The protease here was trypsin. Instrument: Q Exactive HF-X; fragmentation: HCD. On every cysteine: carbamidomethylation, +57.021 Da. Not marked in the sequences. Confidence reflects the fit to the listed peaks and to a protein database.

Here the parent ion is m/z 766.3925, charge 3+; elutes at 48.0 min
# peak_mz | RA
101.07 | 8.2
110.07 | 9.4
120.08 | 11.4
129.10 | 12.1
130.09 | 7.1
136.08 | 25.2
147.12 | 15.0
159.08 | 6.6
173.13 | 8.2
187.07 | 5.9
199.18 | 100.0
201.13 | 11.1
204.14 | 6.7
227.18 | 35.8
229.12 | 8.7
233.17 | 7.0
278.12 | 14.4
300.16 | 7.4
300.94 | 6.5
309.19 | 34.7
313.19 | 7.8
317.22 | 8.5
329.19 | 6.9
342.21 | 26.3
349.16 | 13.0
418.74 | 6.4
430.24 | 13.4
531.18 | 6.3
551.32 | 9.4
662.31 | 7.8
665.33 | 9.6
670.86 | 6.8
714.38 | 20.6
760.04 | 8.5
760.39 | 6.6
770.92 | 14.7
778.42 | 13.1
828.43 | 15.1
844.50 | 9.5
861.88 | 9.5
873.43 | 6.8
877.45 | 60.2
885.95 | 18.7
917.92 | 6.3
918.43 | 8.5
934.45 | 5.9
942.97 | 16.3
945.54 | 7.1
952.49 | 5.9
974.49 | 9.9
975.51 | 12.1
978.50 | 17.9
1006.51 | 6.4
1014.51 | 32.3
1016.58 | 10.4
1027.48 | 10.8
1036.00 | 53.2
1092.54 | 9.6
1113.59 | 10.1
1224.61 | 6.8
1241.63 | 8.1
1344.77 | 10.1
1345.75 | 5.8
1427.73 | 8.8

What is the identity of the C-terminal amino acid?
Lysine, i.e. K.

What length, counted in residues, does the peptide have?
Length: 21 residues.

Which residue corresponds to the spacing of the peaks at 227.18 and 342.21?
Subtraction gives 115.03, which matches the residue mass of aspartate (D) (115.03).

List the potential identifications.
ILDANDDLSVQVHPNDAYGLK
Chance of being right: 0.99

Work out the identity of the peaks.
147.12 y1; 317.22 y3; 551.32 y5; 877.45 y8; 1014.51 y9; 1113.59 y10; 1241.63 y11; 670.86 y12^2; 1427.73 y13; 714.38 y13^2; 770.92 y14^2; 828.43 y15^2; 885.95 y16^2; 942.97 y17^2; 978.50 y18^2; 1036.00 y19^2; 1092.54 y20^2; 227.18 b2; 342.21 b3; 129.10 y1-H2O; 130.09 y1-NH3; 1224.61 y11-NH3; 934.45 y17-NH3^2; 1027.48 y19-NH3^2; 199.18 a2; 760.39 p-H2O^3; 159.08 int. DA-CO; 173.13 int. LS-CO; 187.07 int. DA; 201.13 int. LS; 229.12 int. LD; 300.16 int. LDA; 101.07 Q immonium; 110.07 H immonium; 136.08 Y immonium

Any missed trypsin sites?
None.

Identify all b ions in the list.
b2 and b3.

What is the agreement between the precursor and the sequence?
From the calculated m/z, 766.3851, an error of +9.6 ppm follows.